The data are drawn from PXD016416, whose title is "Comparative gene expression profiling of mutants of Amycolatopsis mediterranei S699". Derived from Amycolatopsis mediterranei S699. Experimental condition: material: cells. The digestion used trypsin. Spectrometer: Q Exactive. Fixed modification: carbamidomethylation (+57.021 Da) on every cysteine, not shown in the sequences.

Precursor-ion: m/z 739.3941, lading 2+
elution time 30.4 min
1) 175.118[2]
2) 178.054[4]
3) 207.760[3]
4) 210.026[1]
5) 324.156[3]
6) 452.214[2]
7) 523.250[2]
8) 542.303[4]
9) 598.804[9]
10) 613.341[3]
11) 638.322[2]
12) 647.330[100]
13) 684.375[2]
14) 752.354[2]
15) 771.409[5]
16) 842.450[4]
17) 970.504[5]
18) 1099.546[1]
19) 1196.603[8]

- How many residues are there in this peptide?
  16 residues long.

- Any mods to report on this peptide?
  Negative.

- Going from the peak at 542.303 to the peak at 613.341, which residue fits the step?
  Difference 71.038, in line with alanine (A) (residue mass 71.037).

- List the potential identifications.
  1) LAPPEGAASAAPAAQR 99%

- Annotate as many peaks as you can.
  175.118 -> y1; 324.156 -> internal PPE; 452.214 -> internal PPEGA; 523.250 -> internal PPEGAA; 542.303 -> y5; 598.804 -> y13^2+; 613.341 -> y6; 638.322 -> y14-H2O^2+; 647.330 -> y14^2+; 684.375 -> y7; 771.409 -> y8; 842.450 -> y9; 970.504 -> y11; 1099.546 -> y12; 1196.603 -> y13

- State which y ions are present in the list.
  y1, y5, y6, y7, y8, y9, y11, y12, y13 and y14.

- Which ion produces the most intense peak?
  m/z 647.330 corresponds to y14^2+, i.e. the last 14 residues (PPEGAASAAPAAQR), charge 2+.

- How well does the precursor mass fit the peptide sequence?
  Since the calculated m/z is 739.3915, the error works out to +3.5 ppm.

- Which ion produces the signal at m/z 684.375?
  Identity of m/z 684.375: y7 - the last 7 residues (AAPAAQR), charge 1+.